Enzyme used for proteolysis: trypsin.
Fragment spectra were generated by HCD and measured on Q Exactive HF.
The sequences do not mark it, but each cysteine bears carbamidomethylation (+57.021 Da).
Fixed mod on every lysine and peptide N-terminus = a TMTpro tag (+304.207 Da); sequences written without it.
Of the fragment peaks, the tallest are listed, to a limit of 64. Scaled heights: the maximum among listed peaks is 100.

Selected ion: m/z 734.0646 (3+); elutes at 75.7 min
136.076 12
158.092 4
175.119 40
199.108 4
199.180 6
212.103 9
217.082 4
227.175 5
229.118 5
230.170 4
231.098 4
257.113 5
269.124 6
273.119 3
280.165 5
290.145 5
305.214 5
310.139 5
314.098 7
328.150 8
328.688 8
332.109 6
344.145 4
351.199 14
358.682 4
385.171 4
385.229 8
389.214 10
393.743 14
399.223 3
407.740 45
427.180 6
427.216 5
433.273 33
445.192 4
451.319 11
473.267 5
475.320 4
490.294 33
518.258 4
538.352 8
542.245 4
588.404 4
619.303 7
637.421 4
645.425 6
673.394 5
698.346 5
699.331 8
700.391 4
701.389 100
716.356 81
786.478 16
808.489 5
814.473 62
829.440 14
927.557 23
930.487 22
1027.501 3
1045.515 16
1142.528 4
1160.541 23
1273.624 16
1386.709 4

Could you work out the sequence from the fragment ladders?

Neutral precursor mass: 2199.172 Da, from m/z 734.0646 at charge 3+.

y series (read from the C-terminus; start 19.018, water plus a proton):
y1 175.119: +156.101 = R
y2 290.145: +115.026 = D
y3 389.214: +99.069 = V
y4 518.258: +129.044 = E
y5 619.303: +101.045 = T
y6 716.356: +97.053 = P
y7 829.440: +113.084 = L/I
y8 930.487: +101.047 = T
y9 1045.515: +115.028 = D
y10 1160.541: +115.026 = D
y11 1273.624: +113.083 = L/I
y12 1386.709: +113.085 = L/I
Gap between the last y ion and the whole peptide (MH+): 813.47 = a gap of unknown composition

We read the b series from the N-terminus, starting from a proton (1.007):
b1 433.273: +432.266 = Q with the terminal +304.21
b2 490.294: +57.021 = G
b4 701.389: +211.095 = maybe N + P; order not shown
b5 814.473: +113.084 = L/I
b6 927.557: +113.084 = L/I

Together the steps give QG{211.095}LLLDDTLPTEVDR, with each open stretch written as its mass. Read L as L or I.

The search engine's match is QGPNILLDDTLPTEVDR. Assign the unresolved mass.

PN accounts for the 211.095 gap (calc. 211.096).
The peptide's calculated mass is 2199.171 Da.

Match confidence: 0.99
Annotation: 175.12 [y1], 290.15 [y2], 389.21 [y3], 518.26 [y4], 619.30 [y5], 716.36 [y6], 358.68 [y6^2], 829.44 [y7], 930.49 [y8], 1045.52 [y9], 1160.54 [y10], 1273.62 [y11], 1386.71 [y12], 433.27 [b1], 490.29 [b2], 701.39 [b4], 814.47 [b5], 927.56 [b6], 158.09 [y1-NH3], 273.12 [y2-NH3], 698.35 [y6-H2O], 699.33 [y6-NH3], 1027.50 [y9-H2O], 1142.53 [y10-H2O], 473.27 [b2-NH3], 673.39 [a4], 786.48 [a5], 199.11 [PT internal], 199.18 [IL-CO internal], 212.10 [PN internal], 217.08 [DT internal], 227.18 [IL internal], 229.12 [LD internal], 231.10 [TE internal], 269.12 [GPN internal], 310.14 [PTE-H2O internal], 314.10 [DDT-H2O internal], 328.15 [PTE internal], 332.11 [DDT internal], 344.15 [LDD internal], 427.22 [DTLP internal], 445.19 [LDDT internal], 542.25 [PTEVD internal], 305.21 [intact tag]